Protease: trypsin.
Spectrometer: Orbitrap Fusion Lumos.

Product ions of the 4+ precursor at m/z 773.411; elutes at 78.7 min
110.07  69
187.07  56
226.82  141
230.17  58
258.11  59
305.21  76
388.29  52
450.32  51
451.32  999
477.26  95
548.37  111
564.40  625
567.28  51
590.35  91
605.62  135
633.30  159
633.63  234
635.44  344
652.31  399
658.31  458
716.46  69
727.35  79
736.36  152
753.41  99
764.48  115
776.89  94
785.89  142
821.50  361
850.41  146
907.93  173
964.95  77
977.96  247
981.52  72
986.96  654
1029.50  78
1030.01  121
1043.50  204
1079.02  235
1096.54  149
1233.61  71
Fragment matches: 451.32 [y1], 564.40 [y2], 635.44 [y3], 764.48 [y4], 821.50 [y5], 477.26 [b2], 590.35 [b3], 753.41 [b4], 981.52 [b6], 1096.54 [b7], 1233.61 [b8], 736.36 [b10(2+)], 785.89 [b11(2+)], 850.41 [b12(2+)], 567.28 [b12(3+)], 907.93 [b13(2+)], 605.62 [b13(3+)], 986.96 [b15(2+)], 658.31 [b15(3+)], 1043.50 [b16(2+)], 1079.02 [b17(2+)], 727.35 [b10-H2O(2+)], 776.89 [b11-H2O(2+)], 977.96 [b15-H2O(2+)], 187.07 [internal-GE], 258.11 [internal-GEA], 110.07 [immonium H], 305.21 [tag ion]
First choice: (+304.21)-GDLYIDDHHTVEDTGLALGEALK(+304.21)
Confidence: 0.99
PTMs: a TMTpro tag on the N-terminus and a TMTpro tag on K23 | Calculated monoisotopic mass: 3089.6166 Da | Intensity explained: 80% | Residues whose order the peaks leave open: G1-D2, I5-D6, H9-T10, T14-G15